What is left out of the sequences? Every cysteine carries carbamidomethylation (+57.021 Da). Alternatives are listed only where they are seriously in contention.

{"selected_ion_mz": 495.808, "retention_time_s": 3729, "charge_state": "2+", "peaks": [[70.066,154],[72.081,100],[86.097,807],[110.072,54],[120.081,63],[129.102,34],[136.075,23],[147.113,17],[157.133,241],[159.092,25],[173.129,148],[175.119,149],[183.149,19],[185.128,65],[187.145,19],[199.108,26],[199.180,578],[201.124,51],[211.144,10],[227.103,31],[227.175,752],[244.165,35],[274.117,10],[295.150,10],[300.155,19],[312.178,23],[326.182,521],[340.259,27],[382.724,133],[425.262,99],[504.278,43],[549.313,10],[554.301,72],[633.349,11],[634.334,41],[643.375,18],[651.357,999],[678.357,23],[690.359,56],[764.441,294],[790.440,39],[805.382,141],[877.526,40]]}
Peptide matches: {"LLLPELHR": 0.99}
Elemental formula: C46H79N13O11
Calculated mass: 989.6022 Da
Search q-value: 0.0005
Observed mass: 989.601 Da
Ion assignments:
  651.357 y(5)+
  86.097 imm(L/I)
  227.175 b(2)+
  199.180 a(2)+
  326.182 y(5)++
  764.441 y(6)+
  70.066 imm(P)
  175.119 y(1)+
  382.724 y(6)++
  425.262 y(3)+
  554.301 y(4)+
  110.072 imm(H)
  634.334 y(5)-NH3+
  877.526 y(7)+
  227.103 internal PE
  340.259 b(3)+
  199.108 internal PE-CO
  312.178 y(2)+
  183.149 internal LP-CO
  633.349 y(5)-H2O+
  211.144 internal LP
  295.150 y(2)-NH3+

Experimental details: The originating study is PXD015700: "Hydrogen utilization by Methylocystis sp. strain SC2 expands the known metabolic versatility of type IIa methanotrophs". The sample comes from Methylocystis hydrogenophila. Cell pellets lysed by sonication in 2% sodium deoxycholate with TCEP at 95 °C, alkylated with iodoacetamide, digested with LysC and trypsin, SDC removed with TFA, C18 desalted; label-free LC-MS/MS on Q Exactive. Conditions of this sample: strain: SC2; material: cells. Cleavage enzyme: trypsin. Instrument used: Q Exactive.